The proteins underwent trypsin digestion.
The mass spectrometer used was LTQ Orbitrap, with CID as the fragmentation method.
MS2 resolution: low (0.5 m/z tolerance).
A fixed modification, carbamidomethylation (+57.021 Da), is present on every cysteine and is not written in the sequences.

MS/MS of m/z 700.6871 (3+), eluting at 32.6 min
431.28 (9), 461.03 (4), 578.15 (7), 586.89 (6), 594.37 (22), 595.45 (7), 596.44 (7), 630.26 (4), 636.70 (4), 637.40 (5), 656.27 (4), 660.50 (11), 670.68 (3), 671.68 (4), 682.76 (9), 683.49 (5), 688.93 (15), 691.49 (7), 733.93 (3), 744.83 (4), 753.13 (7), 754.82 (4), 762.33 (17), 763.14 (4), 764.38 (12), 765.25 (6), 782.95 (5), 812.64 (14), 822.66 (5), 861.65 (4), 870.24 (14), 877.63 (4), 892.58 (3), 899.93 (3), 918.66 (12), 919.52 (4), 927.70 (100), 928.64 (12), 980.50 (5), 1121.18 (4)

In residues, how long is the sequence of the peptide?
Number of residues: 18.

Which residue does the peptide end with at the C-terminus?
It is arginine (R).

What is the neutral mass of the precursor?
Mass (neutral) 2099.039 Da, computed as (m/z − 1.00728) × 3.

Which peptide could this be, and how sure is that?
FVDDTGFKPLTGDIYQQR (confidence 0.99)

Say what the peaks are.
927.70 = y16 2+; 594.37 = y4; 762.33 = y13 2+; 812.64 = y14 2+; 870.24 = y15 2+; 918.66 = y16-H2O 2+; 764.38 = b7-H2O; 431.28 = y3; 595.45 = y4 isotope; 578.15 = b5; 765.25 = b7-H2O isotope; 586.89 = y10-H2O 2+; 980.50 = y8

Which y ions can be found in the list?
y3, y4, y8, y13, y14, y15 and y16.

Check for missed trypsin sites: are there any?
There are none.